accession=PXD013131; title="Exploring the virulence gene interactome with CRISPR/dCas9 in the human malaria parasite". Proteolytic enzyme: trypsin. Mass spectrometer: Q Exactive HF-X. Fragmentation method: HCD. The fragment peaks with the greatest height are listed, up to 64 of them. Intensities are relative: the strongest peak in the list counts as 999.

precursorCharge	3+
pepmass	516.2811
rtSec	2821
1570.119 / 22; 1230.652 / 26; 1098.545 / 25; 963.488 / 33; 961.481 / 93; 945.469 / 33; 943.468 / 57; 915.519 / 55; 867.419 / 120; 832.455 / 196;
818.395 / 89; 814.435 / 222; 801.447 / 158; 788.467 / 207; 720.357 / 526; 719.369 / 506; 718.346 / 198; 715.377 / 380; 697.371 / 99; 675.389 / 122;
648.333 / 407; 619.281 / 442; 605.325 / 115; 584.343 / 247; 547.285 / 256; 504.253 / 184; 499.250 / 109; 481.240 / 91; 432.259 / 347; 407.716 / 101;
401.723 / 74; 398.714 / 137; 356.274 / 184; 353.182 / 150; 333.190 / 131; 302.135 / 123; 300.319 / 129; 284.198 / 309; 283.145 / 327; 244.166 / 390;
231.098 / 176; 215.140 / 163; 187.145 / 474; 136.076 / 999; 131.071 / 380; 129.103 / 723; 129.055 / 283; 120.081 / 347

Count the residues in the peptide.
15 residues in total.

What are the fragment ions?
719.37  y7
648.33  y6
715.38  b7
432.26  y4
547.29  y5
584.34  b6
832.46  y8
333.19  y3
697.37  b7-18
963.49  y9
1098.55  b11-17

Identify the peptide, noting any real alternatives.
TGKSPIMIATDVASR, firm

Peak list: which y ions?
y3, y4, y5, y6, y7, y8 and y9.

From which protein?
RNA helicase (PF3D7_1445900, Q8IL13), residues 408 to 422.

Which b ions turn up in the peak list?
b6 and b7.